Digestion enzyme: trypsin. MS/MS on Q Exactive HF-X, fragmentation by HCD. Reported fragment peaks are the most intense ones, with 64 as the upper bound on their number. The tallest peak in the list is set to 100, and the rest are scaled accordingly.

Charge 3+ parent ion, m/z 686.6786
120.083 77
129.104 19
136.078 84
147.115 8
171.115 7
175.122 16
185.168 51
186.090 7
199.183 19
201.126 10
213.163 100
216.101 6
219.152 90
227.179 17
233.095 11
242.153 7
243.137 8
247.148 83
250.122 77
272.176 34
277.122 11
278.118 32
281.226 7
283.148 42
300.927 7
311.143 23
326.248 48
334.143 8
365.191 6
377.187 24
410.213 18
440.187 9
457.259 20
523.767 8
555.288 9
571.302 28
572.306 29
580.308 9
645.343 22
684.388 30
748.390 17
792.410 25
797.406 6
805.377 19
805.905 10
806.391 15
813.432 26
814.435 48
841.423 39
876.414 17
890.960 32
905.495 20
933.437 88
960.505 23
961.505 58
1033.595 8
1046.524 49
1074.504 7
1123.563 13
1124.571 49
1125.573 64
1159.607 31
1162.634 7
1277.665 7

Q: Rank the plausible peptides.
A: NYVADFADEKLFGQEGVR
Chance of being right: 0.99

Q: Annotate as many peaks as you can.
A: 120.083 [imm F] | 136.078 [imm Y] | 175.122 [y1+] | 250.122 [a2+] | 278.118 [b2+] | 334.143 [int(ADF)] | 377.187 [b3+] | 645.343 [y6+] | 748.390 [y13++] | 792.410 [y7+] | 805.905 [y14++] | 841.423 [y15++] | 890.960 [y16++] | 905.495 [y8+] | 1033.595 [y9+] | 1162.634 [y10+] | 1277.665 [y11+]
Probable co-eluting peptide: VFYFELNGQPR/2 at m/z 685.36, with 247.148 [b2+] | 272.176 [y2+] | 410.213 [b3+] | 457.259 [y4+] | 571.302 [y5+] | 684.388 [y6+] | 813.432 [y7+] | 960.505 [y8+] | 1123.563 [y9+]